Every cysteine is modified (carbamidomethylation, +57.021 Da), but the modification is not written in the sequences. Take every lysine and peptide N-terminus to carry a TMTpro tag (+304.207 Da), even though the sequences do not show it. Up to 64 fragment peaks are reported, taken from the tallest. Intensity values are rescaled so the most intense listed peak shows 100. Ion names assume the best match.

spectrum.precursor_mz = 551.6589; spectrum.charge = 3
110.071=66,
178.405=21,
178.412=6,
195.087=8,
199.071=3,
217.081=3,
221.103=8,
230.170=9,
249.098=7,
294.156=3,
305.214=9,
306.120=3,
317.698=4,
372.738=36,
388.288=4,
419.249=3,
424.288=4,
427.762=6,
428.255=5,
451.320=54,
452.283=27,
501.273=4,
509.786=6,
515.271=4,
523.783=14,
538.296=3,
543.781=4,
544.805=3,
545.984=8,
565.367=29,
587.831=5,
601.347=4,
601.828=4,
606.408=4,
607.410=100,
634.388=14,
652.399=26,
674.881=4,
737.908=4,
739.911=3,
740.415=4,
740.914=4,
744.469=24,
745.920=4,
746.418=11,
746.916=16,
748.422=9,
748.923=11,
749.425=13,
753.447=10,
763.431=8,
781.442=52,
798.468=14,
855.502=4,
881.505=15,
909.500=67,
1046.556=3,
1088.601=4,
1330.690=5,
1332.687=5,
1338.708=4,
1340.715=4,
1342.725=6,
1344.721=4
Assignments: y1 451.320; y3 607.410; y4 744.469; y4 2+ 372.738; y7 1088.601; y7 2+ 544.805; y8 2+ 601.347; b1 452.283; b2 565.367; b3 652.399; b4 781.442; b5 909.500; b6 1046.556; b6 2+ 523.783; b8 2+ 601.828; y5-NH3 855.502; y5-NH3 2+ 428.255; b3-H2O 634.388; b4-H2O 763.431; b6-NH3 2+ 515.271; b7-NH3 2+ 543.781; a1 424.288; a4 753.447; a5 881.505; precursor-NH3 3+ 545.984; int. HG 195.087; int. SE-H2O 199.071; int. SE 217.081; int. HGV 294.156; imm. H 110.071; intact tag 305.214
Potential peptides: {"FLSEQHGVK": "99%"}
Mods: only the fixed ones
Chemical formula: C63[13C]14H123N15[15N]4O20
Calculated mass: 1651.9543 Da
Observed mass: 1651.955 Da
Order not fixed by the main ion series: G7-V8

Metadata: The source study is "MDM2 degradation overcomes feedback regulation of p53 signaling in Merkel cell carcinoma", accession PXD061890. Organism of origin: Homo sapiens. The enzyme used for digestion was trypsin. For these measurements the instrument was Orbitrap Fusion Lumos and fragmentation was done by HCD.